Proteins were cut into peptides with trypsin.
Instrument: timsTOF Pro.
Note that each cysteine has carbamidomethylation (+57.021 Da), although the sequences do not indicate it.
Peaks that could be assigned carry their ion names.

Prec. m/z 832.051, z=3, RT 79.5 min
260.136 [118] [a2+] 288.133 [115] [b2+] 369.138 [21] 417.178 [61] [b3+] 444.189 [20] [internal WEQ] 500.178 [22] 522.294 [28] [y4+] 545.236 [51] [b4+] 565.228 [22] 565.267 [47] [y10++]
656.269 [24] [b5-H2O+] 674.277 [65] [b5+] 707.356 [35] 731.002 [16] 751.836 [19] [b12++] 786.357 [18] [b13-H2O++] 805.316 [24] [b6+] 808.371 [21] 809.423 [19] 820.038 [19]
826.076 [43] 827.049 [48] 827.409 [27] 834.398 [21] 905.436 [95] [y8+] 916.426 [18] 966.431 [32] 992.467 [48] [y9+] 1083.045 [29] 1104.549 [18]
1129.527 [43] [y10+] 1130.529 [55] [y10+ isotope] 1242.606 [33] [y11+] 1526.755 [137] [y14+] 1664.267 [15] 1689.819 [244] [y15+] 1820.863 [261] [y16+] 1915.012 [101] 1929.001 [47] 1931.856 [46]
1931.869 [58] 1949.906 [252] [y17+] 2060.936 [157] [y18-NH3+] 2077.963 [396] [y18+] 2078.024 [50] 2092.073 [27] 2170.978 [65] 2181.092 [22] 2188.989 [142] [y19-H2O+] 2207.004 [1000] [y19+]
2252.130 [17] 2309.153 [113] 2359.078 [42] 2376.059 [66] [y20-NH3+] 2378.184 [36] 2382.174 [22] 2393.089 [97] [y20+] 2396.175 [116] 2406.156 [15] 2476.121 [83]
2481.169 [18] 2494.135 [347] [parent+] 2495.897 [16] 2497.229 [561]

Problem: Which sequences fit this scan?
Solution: TWEQEMYNGLIHSPGNDFIDK, probability 0.99

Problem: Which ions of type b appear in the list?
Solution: b2, b3, b4, b5, b6 and b12.

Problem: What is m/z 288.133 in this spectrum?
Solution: That peak, m/z 288.133, is b2+: the first 2 residues (TW), charge 1+.

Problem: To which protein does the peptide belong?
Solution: ferroxidase (CP, A0A674AWQ0, Salmo trutta), residues 804 to 824.

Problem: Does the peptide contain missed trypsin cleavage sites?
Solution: The peptide contains none.